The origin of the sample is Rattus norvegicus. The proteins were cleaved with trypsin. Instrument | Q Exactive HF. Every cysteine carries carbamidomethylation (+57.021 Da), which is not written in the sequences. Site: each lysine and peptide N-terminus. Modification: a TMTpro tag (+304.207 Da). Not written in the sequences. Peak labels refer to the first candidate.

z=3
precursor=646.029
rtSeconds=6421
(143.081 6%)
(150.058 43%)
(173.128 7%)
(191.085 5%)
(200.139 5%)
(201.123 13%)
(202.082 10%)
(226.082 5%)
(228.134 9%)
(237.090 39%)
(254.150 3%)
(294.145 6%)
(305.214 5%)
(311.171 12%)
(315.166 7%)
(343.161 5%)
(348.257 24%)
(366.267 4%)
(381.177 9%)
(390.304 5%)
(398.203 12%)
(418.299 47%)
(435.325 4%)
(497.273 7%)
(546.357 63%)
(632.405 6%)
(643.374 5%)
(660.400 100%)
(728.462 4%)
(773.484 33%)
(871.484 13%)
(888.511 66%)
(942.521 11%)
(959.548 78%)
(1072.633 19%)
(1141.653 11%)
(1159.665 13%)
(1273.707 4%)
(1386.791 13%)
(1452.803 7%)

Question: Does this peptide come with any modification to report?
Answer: No, there is none to report.

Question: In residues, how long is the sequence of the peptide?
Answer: It has 15 residues.

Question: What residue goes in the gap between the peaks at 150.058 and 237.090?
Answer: A gap of 87.032 fits serine (S), residue mass 87.032.

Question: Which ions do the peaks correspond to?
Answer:
* 150.058 = y1
* 237.090 = y2
* 418.299 = b1
* 546.357 = b2
* 660.400 = b3
* 773.484 = b4
* 888.511 = b5
* 959.548 = b6
* 1072.633 = b7
* 1159.665 = b8
* 1273.707 = b9
* 1386.791 = b10
* 643.374 = b3-NH3
* 871.484 = b5-NH3
* 942.521 = b6-NH3
* 1141.653 = b8-H2O
* 390.304 = a1
* 632.405 = a3
* 173.128 = LS-CO internal
* 200.139 = NL-CO internal
* 201.123 = LS internal
* 202.082 = SN internal
* 228.134 = NL internal
* 315.166 = LSN internal
* 343.161 = NLD internal
* 305.214 = whole tag

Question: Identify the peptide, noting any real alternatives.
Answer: LQNLDALSNLTVLSM (confidence 99%)

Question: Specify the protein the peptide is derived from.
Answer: Protein phosphatase 1 regulatory subunit 7 (Ppp1r7, Q5HZV9), residues 223 to 237; the same sequence is also encoded elsewhere (other genes: 1).

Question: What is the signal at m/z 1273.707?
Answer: Peak at m/z 1273.707, assigned b9: the first 9 residues (LQNLDALSN), charge 1+.